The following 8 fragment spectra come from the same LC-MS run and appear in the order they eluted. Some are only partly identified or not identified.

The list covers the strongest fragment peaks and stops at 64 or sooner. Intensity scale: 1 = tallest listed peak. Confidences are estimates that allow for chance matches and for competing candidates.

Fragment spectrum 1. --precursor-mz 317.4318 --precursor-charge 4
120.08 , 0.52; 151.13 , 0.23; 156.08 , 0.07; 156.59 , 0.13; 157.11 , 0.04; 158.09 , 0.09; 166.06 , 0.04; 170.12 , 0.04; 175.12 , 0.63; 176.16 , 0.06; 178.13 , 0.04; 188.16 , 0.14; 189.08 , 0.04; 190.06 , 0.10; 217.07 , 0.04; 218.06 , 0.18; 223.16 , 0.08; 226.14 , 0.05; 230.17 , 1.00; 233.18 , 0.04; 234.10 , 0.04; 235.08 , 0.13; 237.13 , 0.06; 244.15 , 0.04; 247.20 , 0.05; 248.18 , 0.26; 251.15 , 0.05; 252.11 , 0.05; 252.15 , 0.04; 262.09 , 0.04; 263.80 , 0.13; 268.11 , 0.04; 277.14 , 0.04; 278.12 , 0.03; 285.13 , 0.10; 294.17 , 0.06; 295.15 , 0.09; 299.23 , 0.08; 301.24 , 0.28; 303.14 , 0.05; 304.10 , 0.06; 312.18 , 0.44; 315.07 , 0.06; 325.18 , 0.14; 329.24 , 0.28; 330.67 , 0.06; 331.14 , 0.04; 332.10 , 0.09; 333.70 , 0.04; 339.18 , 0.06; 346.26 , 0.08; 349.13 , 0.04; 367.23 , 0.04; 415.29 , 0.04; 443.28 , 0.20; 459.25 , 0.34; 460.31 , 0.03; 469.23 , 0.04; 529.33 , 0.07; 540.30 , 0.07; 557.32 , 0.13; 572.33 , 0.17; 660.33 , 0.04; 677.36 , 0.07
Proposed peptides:
1) (+229.16)-VNNHLFHR picked at isotope +1 [99%]
PTMs: a TMT 6/10/11-plex tag on the N-terminus | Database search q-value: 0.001 | Organism: Homo sapiens | Observed mass: 1265.698 Da (M+1 peak)
Identified fragments:
immonium F: 120.08
y2++: 156.59
y1-H2O: 157.11
y1-NH3: 158.09
y1: 175.12
int. HL-CO: 223.16
cleaved tag: 230.17
y5+++: 237.13
int. HL: 251.15
int. NH: 252.11
int. FH: 285.13
y2-H2O: 294.17
y2-NH3: 295.15
a1: 301.24
y2: 312.18
b1: 329.24
b4-NH3++: 339.18
a2: 415.29
b2: 443.28
y3: 459.25
a3: 529.33
b3-NH3: 540.30
b3: 557.32
y4: 572.33
b4-NH3: 677.36

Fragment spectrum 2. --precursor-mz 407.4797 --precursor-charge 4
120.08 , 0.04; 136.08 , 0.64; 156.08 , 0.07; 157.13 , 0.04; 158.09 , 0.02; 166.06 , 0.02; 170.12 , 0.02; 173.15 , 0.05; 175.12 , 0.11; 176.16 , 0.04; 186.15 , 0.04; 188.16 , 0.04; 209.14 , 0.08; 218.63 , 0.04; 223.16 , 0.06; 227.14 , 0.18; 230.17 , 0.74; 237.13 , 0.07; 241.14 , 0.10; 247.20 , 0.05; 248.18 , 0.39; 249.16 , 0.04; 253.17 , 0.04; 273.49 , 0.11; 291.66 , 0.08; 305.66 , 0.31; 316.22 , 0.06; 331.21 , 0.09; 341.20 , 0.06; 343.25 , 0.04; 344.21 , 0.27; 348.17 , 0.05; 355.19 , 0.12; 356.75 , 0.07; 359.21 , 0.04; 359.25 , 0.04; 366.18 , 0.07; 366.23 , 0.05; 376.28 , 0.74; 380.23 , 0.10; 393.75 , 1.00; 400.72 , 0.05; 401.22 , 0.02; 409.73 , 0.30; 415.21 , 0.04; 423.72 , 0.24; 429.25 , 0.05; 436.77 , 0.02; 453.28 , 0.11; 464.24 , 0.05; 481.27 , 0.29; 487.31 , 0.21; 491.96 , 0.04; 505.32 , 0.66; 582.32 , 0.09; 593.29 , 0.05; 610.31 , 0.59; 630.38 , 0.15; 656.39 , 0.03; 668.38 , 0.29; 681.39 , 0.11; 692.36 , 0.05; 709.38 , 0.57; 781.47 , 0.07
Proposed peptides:
1) (+229.16)-NHEVHIYEK(+229.16) [99%]
PTMs: a TMT 6/10/11-plex tag on the N-terminus and a TMT 6/10/11-plex tag on K9 | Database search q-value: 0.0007 | Organism: Homo sapiens | Observed mass: 1625.890 Da
Identified fragments:
immonium Y: 136.08
int. VH-CO: 209.14
cleaved tag: 230.17
int. VH: 237.13
b2++: 241.14
y2++: 253.17
b3++: 305.66
a1: 316.22
b1: 344.21
int. HEV-H2O: 348.17
b4++: 355.19
y1-NH3: 359.25
int. HEV: 366.18
y1: 376.28
b5-NH3++: 415.21
b5++: 423.72
a2: 453.28
b2-NH3: 464.24
b2: 481.27
y2-H2O: 487.31
y2: 505.32
a3: 582.32
b3-NH3: 593.29
b3: 610.31
y3: 668.38
a4: 681.39
b4-NH3: 692.36
b4: 709.38
y4: 781.47

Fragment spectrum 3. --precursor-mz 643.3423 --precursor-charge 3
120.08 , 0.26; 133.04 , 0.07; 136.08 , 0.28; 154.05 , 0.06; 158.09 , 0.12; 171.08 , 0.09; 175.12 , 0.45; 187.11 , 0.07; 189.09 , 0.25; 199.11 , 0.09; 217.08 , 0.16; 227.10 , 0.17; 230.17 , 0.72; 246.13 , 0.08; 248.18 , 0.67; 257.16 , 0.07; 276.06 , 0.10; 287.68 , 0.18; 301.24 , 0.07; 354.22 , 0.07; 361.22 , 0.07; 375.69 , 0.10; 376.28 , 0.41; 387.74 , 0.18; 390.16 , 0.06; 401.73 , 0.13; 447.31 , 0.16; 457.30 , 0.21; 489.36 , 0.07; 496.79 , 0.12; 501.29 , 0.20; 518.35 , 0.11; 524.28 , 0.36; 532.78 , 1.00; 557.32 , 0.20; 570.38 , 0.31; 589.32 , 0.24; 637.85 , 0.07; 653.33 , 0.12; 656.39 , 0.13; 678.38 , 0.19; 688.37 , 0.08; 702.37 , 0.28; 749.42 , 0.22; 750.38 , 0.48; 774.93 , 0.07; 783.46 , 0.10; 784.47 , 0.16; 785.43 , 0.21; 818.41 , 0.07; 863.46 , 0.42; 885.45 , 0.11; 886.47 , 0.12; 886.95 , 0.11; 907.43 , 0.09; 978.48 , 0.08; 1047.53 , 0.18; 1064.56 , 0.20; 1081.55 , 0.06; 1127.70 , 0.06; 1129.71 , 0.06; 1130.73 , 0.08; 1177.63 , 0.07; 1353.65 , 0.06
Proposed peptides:
1) (+229.16)-STRVEFDLPEYSVR picked at isotope +1 [99%]
PTMs: a TMT 6/10/11-plex tag on the N-terminus | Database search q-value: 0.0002 | Organism: Homo sapiens | Observed mass: 1927.005 Da (M+1 peak)
Identified fragments:
immonium F: 120.08
immonium Y: 136.08
y1-NH3: 158.09
y1: 175.12
int. SV: 187.11
int. PE-CO: 199.11
int. PE: 227.10
cleaved tag: 230.17
y2-NH3: 257.16
b3++: 287.68
y3: 361.22
y6++: 375.69
int. PEY: 390.16
b5++: 401.73
y4: 524.28
b7++: 532.78
b3-NH3: 557.32
b8++: 589.32
b9++: 637.85
y5: 653.33
b4-NH3: 656.39
b10++: 702.37
y6: 750.38
b5-NH3: 785.43
b12-H2O++: 818.41
y7: 863.46
y8: 978.48
b7-NH3: 1047.53
b7: 1064.56
b8: 1177.63

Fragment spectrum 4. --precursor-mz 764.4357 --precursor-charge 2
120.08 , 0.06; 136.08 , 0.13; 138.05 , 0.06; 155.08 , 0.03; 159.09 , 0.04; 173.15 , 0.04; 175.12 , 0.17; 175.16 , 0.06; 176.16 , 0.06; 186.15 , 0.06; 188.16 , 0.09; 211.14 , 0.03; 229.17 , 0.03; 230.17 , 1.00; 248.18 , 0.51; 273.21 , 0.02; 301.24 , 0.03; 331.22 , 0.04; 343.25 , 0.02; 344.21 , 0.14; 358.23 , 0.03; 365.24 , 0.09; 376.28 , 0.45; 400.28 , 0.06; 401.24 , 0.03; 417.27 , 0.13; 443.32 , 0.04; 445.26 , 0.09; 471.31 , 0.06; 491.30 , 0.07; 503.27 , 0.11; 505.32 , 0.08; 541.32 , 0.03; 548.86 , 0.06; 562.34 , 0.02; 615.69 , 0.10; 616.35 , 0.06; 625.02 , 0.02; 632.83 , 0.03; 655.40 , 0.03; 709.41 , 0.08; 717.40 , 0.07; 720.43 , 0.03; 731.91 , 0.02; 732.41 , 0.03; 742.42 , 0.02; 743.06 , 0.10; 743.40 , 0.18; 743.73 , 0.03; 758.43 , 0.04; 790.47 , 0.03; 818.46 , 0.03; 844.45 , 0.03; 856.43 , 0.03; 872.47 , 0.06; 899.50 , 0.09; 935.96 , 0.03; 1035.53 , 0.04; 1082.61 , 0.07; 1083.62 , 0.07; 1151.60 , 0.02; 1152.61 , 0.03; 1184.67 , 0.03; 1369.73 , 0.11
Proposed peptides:
1) (+229.16)-NTPLYFADK(+229.16) picked at isotope +1 [99%]
PTMs: a TMT 6/10/11-plex tag on the N-terminus and a TMT 6/10/11-plex tag on K9 | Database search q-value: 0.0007 | Organism: Homo sapiens | Observed mass: 1526.857 Da (M+1 peak)
Identified fragments:
immonium F: 120.08
immonium Y: 136.08
cleaved tag: 230.17
b1: 344.21
y1: 376.28
a2: 417.27
b2: 445.26
y2: 491.30
y3: 562.34
b4: 655.40
y4: 709.41
a5: 790.47
b5: 818.46
y5: 872.47
y7: 1082.61
y7 isotope: 1083.62
b8: 1151.60
b8 isotope: 1152.61

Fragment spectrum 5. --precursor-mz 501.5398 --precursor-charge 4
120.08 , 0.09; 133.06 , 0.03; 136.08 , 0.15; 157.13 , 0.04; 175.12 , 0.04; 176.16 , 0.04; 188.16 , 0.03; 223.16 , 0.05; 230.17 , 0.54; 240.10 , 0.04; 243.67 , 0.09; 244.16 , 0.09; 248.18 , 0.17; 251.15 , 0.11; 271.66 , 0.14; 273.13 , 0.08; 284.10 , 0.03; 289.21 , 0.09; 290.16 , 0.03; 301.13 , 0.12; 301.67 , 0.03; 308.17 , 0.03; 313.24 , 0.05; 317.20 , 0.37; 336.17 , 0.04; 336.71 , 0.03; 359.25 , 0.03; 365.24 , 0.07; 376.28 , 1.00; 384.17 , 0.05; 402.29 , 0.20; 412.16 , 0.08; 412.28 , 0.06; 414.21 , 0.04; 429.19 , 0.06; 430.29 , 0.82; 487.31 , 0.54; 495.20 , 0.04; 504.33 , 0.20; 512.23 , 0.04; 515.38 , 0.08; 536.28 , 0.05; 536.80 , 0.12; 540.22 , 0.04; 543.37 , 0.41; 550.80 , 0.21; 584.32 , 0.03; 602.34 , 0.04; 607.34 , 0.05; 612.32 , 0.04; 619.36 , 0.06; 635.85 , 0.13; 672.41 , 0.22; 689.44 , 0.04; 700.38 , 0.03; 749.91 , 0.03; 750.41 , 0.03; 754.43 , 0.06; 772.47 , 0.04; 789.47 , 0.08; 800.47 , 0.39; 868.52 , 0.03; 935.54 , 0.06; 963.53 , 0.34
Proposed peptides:
1) (+229.16)-SLLEQYHLGLDQK(+229.16) picked at isotope +1 [99%]
PTMs: a TMT 6/10/11-plex tag on the N-terminus and a TMT 6/10/11-plex tag on K13 | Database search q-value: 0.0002 | Organism: Homo sapiens | Observed mass: 2002.130 Da (M+1 peak)
Identified fragments:
immonium Y: 136.08
int. HL-CO: 223.16
cleaved tag: 230.17
y2-NH3++: 244.16
int. HL: 251.15
int. YH-CO: 273.13
a1: 289.21
int. YH: 301.13
y3-NH3++: 301.67
int. HLG: 308.17
b1: 317.20
y1-NH3: 359.25
y1: 376.28
a2: 402.29
b2-H2O: 412.28
int. YHL: 414.21
int. QYH: 429.19
b2: 430.29
y2-NH3: 487.31
y2: 504.33
a3: 515.38
b3: 543.37
b7++: 550.80
y3-NH3: 602.34
b8++: 607.34
y3: 619.36
b9++: 635.85
b4: 672.41
b11++: 749.91
b11++ isotope: 750.41
a5: 772.47
y5: 789.47
b5: 800.47
a6: 935.54
b6: 963.53

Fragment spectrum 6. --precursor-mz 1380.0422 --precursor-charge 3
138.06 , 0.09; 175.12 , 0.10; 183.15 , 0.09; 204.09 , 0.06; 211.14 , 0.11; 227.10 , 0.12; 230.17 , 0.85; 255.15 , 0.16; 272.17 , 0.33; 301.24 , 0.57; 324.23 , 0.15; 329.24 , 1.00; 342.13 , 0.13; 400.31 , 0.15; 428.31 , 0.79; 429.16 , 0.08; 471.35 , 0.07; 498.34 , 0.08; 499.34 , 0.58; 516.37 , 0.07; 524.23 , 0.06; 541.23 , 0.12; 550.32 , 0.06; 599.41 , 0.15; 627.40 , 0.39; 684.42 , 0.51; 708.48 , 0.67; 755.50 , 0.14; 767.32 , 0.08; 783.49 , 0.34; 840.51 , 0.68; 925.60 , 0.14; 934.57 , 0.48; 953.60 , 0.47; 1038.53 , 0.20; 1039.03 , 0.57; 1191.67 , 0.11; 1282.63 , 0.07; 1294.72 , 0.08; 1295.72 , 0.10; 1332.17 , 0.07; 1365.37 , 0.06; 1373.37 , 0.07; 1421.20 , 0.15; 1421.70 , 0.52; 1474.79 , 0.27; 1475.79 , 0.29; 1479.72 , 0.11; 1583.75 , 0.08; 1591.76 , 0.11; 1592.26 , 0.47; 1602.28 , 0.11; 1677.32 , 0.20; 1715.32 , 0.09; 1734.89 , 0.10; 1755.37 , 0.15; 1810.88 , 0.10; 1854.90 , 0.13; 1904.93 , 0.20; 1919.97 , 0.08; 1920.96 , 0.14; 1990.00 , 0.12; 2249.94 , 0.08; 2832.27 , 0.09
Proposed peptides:
1) (+229.16)-VVAQGVGIPEDSIFTMADRGEC(+57.02)VPGEQEPEPILIPR picked at isotope +3 [99%]
PTMs: a TMT 6/10/11-plex tag on the N-terminus and carbamidomethylation on C22 | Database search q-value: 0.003 | Organism: Homo sapiens | Observed mass: 4137.105 Da (M+3 peak)
Identified fragments:
y1: 175.12
int. IP-CO: 183.15
int. IP: 211.14
int. PE: 227.10
cleaved tag: 230.17
y2-NH3: 255.15
y2: 272.17
a1: 301.24
int. PIL: 324.23
b1: 329.24
int. PED: 342.13
a2: 400.31
b2: 428.31
int. PEDS: 429.16
a3: 471.35
y4: 498.34
b3: 499.34
int. PGEQE: 541.23
int. PEPIL: 550.32
a4: 599.41
b4: 627.40
b5: 684.42
y6: 708.48
a6: 755.50
b6: 783.49
b7: 840.51
a8: 925.60
y8: 934.57
b8: 953.60
y18++: 1038.53
y18++ isotope: 1039.03
y10: 1191.67
b11: 1294.72
b11 isotope: 1295.72
precursor-NH3+++: 1373.37
y25++: 1421.20
y25++ isotope: 1421.70
y13: 1474.79
y13 isotope: 1475.79
y28++: 1591.76
b28-H2O++: 1592.26
b32-NH3++: 1810.88
y17: 1919.97
y17 isotope: 1920.96

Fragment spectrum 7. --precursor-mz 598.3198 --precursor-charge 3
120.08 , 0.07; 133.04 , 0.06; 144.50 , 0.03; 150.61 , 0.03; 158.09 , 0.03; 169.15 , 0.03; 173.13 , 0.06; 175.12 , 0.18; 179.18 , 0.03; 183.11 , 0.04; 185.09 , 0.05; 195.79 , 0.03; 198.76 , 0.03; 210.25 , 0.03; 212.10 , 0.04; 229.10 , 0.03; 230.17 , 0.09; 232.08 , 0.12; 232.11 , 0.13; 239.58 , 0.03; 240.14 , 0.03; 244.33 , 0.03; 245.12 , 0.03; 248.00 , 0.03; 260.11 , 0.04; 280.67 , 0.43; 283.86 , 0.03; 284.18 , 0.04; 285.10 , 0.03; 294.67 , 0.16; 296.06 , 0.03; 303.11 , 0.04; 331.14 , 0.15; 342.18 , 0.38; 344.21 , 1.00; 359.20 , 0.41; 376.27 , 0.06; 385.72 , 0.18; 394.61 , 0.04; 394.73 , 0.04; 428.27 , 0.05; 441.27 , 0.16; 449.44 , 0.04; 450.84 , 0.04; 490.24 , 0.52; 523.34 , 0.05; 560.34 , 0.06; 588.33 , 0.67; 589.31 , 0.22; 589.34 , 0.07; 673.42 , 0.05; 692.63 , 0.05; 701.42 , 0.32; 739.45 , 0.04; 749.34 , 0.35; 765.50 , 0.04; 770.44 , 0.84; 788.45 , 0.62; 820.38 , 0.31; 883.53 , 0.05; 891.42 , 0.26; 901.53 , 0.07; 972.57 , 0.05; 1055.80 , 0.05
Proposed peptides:
1) (+229.16)-NPFLSLAAC(+57.02)VMPSR picked at isotope +1 [99%]
PTMs: a TMT 6/10/11-plex tag on the N-terminus and carbamidomethylation on C9 | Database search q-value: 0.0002 | Organism: Homo sapiens | Observed mass: 1791.938 Da (M+1 peak)
Identified fragments:
immonium F: 120.08
immonium C(cam): 133.04
y1-NH3: 158.09
y1: 175.12
int. PS: 185.09
int. MP: 229.10
cleaved tag: 230.17
int. AC(+57.02): 232.08
int. C(+57.02)V-CO: 232.11
y2-NH3: 245.12
int. C(+57.02)V: 260.11
int. AAC(+57.02): 303.11
int. AC(+57.02)V: 331.14
y3-NH3: 342.18
b1: 344.21
y3: 359.20
b2: 441.27
y4: 490.24
a3: 560.34
b3: 588.33
y5: 589.31
a4: 673.42
b4: 701.42
y6: 749.34
b5-H2O: 770.44
b5: 788.45
y7: 820.38
b6-H2O: 883.53
y8: 891.42
b6: 901.53
b7: 972.57

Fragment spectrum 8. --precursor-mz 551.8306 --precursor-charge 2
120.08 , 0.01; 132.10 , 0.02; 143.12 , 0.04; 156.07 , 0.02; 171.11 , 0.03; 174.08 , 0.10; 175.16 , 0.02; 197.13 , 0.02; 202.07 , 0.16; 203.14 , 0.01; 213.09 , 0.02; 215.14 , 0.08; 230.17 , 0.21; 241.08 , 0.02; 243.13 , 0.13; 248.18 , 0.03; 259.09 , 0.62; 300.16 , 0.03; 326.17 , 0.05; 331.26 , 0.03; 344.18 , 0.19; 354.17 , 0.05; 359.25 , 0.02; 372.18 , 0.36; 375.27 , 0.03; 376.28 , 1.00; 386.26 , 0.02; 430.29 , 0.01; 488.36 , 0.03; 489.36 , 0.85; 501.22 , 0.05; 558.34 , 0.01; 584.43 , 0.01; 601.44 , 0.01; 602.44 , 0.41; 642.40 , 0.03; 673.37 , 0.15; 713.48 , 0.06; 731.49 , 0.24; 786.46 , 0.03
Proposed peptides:
1) EELELLK(+229.16) [75%]
2) EEIELLK(+229.16) [10%]
3) EEIEIIK(+229.16) [10%]
I/L variants: identical fragment masses.
Observed mass: 1101.647 Da
Identified fragments (first sequence):
int. EL-CO: 215.14
cleaved tag: 230.17
b2-H2O: 241.08
int. EL: 243.13
b2: 259.09
a3: 344.18
b3-H2O: 354.17
y1-NH3: 359.25
b3: 372.18
y1: 376.28
y2: 489.36
b4: 501.22
y3-H2O: 584.43
y3: 602.44
y4-H2O: 713.48
y4: 731.49

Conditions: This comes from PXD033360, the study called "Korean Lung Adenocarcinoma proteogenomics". organism=Homo sapiens. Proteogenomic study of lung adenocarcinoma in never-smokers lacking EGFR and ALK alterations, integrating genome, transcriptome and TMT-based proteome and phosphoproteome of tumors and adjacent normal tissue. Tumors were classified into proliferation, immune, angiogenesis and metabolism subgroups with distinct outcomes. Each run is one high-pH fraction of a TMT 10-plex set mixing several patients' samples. Proteins were digested with trypsin. Peptides were fragmented with HCD and the spectra were recorded on Q Exactive.